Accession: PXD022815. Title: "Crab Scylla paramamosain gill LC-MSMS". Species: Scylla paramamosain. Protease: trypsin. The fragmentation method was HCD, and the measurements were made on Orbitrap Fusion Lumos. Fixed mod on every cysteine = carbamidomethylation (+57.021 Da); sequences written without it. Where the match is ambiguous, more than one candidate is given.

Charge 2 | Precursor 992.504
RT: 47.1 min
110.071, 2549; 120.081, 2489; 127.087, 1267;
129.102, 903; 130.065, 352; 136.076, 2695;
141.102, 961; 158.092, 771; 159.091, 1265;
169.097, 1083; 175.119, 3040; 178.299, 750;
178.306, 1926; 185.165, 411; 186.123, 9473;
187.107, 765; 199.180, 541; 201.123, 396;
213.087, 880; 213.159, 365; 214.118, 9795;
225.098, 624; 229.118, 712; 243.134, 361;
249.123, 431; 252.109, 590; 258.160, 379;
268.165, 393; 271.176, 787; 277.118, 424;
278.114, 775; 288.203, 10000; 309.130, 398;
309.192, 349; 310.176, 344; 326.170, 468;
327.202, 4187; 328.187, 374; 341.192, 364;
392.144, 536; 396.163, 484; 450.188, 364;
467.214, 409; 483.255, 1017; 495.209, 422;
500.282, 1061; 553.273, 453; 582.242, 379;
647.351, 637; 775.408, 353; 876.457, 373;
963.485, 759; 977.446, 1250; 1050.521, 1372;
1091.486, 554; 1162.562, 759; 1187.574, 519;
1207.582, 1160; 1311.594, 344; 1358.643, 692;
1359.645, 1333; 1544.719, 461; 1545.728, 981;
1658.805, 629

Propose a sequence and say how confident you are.
NVIIWGNHSSTQFPDLR [99%]

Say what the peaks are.
- 110.071: Imm-H
- 120.081: Imm-F
- 158.092: y1-NH3
- 159.091: Imm-W
- 175.119: y1
- 185.165: int VI-CO
- 186.123: a2
- 201.123: int DL-CO
- 213.087: int PD
- 213.159: int VI
- 214.118: b2
- 225.098: int HS
- 229.118: int DL
- 252.109: int NH
- 271.176: y2-NH3
- 288.203: y2
- 309.130: int GNH
- 309.192: b3-H2O
- 310.176: b3-NH3
- 326.170: int PDL
- 327.202: b3
- 396.163: int GNHS
- 483.255: y4-NH3
- 495.209: int WGNH
- 500.282: y4
- 647.351: y5
- 775.408: y6
- 876.457: y7
- 963.485: y8
- 1050.521: y9
- 1187.574: y10
- 1358.643: y12
- 1544.719: y13

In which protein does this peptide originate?
Malate dehydrogenase (O3P69_013232, A0AAW0TZ56), residues 180 to 196.